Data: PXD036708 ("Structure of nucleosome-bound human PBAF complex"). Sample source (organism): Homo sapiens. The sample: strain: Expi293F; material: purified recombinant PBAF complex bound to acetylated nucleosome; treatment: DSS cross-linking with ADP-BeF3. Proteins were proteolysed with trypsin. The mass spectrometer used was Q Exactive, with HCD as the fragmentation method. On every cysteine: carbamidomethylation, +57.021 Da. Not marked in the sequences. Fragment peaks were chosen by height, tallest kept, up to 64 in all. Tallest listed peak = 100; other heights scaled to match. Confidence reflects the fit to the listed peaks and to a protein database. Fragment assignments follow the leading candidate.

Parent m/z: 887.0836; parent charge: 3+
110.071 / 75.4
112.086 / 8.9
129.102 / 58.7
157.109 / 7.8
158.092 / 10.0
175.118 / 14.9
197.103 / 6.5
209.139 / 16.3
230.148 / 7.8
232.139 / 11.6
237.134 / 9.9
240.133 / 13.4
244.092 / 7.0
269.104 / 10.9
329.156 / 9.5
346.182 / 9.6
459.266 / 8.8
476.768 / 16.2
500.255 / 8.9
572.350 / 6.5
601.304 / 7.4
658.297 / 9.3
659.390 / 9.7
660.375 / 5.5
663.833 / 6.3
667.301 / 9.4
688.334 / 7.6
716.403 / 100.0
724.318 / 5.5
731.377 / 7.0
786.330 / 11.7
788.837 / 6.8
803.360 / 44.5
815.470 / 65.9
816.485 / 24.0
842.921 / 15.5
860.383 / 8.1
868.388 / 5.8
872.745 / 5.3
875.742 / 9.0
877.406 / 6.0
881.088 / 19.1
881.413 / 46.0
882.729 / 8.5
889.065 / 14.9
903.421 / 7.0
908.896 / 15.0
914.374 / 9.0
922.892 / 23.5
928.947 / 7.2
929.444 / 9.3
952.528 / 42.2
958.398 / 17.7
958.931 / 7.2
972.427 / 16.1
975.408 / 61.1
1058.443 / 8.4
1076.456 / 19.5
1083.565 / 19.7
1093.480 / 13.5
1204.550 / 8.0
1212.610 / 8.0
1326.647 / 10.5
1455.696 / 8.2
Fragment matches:
y1: 175.118
y2: 232.139
y3: 346.182
y4: 459.266
y5: 572.350
y7: 716.403
y8: 815.470
y9: 952.528
y9^2: 476.768
y10: 1083.565
y11: 1212.610
y12: 1326.647
y12^2: 663.833
y13: 1455.696
y15^2: 842.921
y17^2: 928.947
b5: 500.255
b6: 601.304
b7: 688.334
b8: 803.360
b9: 860.383
b10: 975.408
b11: 1076.456
b12: 1204.550
b13^2: 667.301
b14^2: 724.318
b15^2: 788.837
b17^2: 922.892
b18^2: 972.427
y1-H2O: 157.109
y1-NH3: 158.092
y3-NH3: 329.156
b2-NH3: 197.103
b8-NH3: 786.330
b11-H2O: 1058.443
b13-H2O^2: 658.297
b17-NH3^2: 914.374
prec-H2O^3: 881.088
prec-NH3^3: 881.413
int. HV-CO: 209.139
int. TK: 230.148
int. HV: 237.134
int. EN: 244.092
int. MH: 269.104
imm(H): 110.071
imm(R-NH3): 112.086
y17^2 13C: 929.444
Proposed peptide: RGATNTSN(deam)GDTKENEMHVGSLLNGR (99%)
Mods: deamidation on N8; Elemental formula: C105H175N37O42S; Mass error: -4.7 ppm; Bond coverage: 19 of 24; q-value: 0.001; Neutral mass: 2658.229 Da; Residues the ladder does not order: R1-N5, G19-S20